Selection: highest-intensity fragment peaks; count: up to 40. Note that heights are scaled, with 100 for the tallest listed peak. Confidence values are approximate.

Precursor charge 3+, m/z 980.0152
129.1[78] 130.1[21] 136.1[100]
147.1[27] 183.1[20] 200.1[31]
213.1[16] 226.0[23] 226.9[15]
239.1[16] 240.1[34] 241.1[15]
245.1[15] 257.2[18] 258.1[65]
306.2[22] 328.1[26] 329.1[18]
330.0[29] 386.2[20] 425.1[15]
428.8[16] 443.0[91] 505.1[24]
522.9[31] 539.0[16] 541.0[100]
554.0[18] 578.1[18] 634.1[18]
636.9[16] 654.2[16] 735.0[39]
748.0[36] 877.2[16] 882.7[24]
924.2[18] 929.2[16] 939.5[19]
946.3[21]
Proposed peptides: unassigned

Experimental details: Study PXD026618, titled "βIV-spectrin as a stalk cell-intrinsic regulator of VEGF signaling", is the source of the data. Organism(s): Mus musculus. Sample details: material: endothelial cells; extract: phosphopeptide enrichment, TiO2. The mass spectrometer used for acquisition was Orbitrap Fusion Lumos. Fragments were measured at unit resolution, so match them within 0.5 m/z.